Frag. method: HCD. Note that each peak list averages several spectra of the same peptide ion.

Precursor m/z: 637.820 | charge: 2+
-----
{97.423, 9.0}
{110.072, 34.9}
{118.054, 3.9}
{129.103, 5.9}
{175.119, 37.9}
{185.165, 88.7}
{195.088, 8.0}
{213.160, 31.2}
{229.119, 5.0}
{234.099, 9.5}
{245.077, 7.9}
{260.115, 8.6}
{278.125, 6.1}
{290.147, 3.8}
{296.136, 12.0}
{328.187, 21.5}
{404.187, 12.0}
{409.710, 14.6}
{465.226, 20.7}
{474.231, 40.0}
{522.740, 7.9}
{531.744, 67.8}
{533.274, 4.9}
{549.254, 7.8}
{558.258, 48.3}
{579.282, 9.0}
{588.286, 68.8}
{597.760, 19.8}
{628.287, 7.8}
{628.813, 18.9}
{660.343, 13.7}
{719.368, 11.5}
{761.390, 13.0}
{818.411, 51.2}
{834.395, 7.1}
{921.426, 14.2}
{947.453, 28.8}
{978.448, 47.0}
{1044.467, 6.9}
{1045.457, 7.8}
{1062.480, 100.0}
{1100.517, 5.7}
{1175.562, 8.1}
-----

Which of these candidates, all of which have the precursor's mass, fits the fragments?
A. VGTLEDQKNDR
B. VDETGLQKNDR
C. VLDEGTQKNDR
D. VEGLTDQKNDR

VLDEGTQKNDR (C). Match counts for b and y ions: 7 for A, 7 for B, 16 for C and 8 for D.

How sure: 0.99
Identified fragments:
175.119  y1 +R
290.147  y2 +D
404.187  y3 +N
660.343  y5 +QK
761.390  y6 +T
818.411  y7 +G
409.710  y7 2+
947.453  y8 +E
474.231  y8 2+
1062.480  y9 +D
531.744  y9 2+
1175.562  y10 +L
588.286  y10 2+
213.160  b2 +VL
328.187  b3 +D
1100.517  b10
465.226  y8-H2O 2+
1044.467  y9-H2O
1045.457  y9-NH3
522.740  y9-H2O 2+
579.282  y10-H2O 2+
185.165  a2
628.813  precursor-H2O 2+
229.119  int. LD
245.077  int. DE